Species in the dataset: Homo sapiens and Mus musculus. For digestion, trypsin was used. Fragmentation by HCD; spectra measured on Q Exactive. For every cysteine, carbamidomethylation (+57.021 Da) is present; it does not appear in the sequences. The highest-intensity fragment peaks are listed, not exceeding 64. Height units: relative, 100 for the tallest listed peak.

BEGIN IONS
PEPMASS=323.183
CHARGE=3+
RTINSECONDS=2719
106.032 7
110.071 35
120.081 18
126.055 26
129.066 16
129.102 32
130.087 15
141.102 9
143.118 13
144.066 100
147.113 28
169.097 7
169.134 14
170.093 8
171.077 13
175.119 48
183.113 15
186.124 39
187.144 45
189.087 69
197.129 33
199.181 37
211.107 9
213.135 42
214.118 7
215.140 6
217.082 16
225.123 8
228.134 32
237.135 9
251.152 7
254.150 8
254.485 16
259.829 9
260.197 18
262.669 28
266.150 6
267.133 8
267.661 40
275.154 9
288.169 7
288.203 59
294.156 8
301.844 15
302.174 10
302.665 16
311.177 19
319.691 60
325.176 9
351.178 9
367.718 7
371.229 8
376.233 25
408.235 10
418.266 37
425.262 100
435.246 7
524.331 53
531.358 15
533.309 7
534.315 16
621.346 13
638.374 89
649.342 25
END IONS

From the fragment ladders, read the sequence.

The uncharged mass of the precursor at m/z 323.183 (3+) is 966.527 Da.

y ladder (C-terminus first), start = water + proton (19.018):
y1 175.119: +156.101 = R
y2 288.203: +113.084 = L/I
y3 425.262: +137.059 = H
y4 524.331: +99.069 = V
y5 638.374: +114.043 = N
Taking the last y ion from MH+ leaves 329.16 = a gap, not read here

These steps get as far as {329.16}NVHLR, leaving the gaps open. Mass does not tell L from I, so L stands for either.

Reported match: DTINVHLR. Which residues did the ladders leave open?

329.16 = DTI (calculated 329.159)
Total: 966.525 Da calculated, 966.527 Da from the precursor.

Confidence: very high, 99%
Assigned peaks: 425.26 = y3 | 638.37 = y5 | 189.09 = a2 | 319.69 = y5^2 | 288.20 = y2 | 524.33 = y4 | 175.12 = y1 | 187.14 = int. TI-CO | 213.14 = y3^2 | 186.12 = int. NV-CO | 110.07 = immonium H | 197.13 = int. TI-H2O | 228.13 = int. IN | 262.67 = y4^2 | 376.23 = y6^2 | 311.18 = y5-NH3^2 | 217.08 = b2 | 621.35 = y5-NH3 | 408.24 = y3-NH3 | 302.17 = a3 | 351.18 = int. NVH | 237.14 = int. VH | 251.15 = int. HL | 214.12 = int. NV | 367.72 = y6-NH3^2 | 215.14 = int. TI